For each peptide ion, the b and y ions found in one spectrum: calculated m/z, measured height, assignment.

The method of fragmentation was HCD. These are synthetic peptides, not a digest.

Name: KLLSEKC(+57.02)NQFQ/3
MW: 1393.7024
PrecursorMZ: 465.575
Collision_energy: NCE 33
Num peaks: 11
147.076 100 y1
242.186 9 b2
294.145 13 y2
355.270 18 b3
430.239 2 b7 2+
442.302 4 b4
487.260 10 b8 2+
551.290 9 b9 2+
571.345 9 b5
624.824 5 b10 2+
699.440 2 b6

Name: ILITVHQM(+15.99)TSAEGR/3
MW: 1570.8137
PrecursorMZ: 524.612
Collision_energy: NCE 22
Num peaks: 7
227.175 18 b2
340.259 1 b3
516.730 3 y9 2+
566.264 4 y10 2+
616.788 19 y11 2+
673.330 100 y12 2+
729.872 19 y13 2+

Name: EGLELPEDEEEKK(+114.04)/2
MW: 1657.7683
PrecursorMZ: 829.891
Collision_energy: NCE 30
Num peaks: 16
187.071 11 b2
261.156 5 y1
300.155 16 b3
389.251 11 y2
429.198 24 b4
518.293 7 y3
542.282 6 b5
559.254 18 y8 2+
615.796 4 y9 2+
647.336 5 y4
776.378 5 y5
891.405 7 y6
1020.448 5 y7
1117.501 100 y8
1230.585 11 y9
1359.627 3 y10